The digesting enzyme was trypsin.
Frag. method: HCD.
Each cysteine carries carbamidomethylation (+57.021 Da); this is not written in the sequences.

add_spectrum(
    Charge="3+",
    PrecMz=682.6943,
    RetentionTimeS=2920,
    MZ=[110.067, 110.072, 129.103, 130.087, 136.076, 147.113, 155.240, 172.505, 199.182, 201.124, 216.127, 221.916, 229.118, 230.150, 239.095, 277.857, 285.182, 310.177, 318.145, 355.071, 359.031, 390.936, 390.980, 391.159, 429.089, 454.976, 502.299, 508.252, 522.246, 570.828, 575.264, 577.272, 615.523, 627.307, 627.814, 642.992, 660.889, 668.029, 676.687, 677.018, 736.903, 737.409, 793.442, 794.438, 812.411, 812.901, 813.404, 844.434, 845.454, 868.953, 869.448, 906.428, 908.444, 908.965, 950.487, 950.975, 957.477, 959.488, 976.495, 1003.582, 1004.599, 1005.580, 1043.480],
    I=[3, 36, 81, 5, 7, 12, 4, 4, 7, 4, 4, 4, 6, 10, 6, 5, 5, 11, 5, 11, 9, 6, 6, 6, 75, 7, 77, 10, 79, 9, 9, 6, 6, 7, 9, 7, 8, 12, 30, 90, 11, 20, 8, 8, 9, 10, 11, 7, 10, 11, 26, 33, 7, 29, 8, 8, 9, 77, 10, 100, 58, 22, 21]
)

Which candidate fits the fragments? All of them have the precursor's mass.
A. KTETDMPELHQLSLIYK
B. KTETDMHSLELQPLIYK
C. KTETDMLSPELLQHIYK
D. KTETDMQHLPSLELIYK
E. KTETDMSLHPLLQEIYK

Option: E; peptide: KTETDMSLHPLLQEIYK. b and y ions matched in the spectrum: 10 for A, 14 for B, 12 for C, 10 for D and 18 for E.

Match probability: 99%
Fragment assignments: 110.072 H immonium, 129.103 y1-H2O, 130.087 y1-NH3, 136.076 Y immonium, 147.113 y1, 201.124 int SL, 230.150 b2, 310.177 y2, 502.299 y8²⁺, 522.246 b9²⁺, 570.828 y9²⁺, 575.264 b5, 627.307 b11²⁺, 627.814 b11²⁺ iso1, 676.687 precursor-H2O³⁺, 677.018 precursor-NH3³⁺, 793.442 y6, 812.411 b14²⁺, 844.434 y14²⁺, 868.953 b15²⁺, 906.428 b8, 908.965 y15²⁺, 950.487 b16²⁺, 950.975 y16-NH3²⁺, 959.488 y16²⁺, 1003.582 y8, 1043.480 b9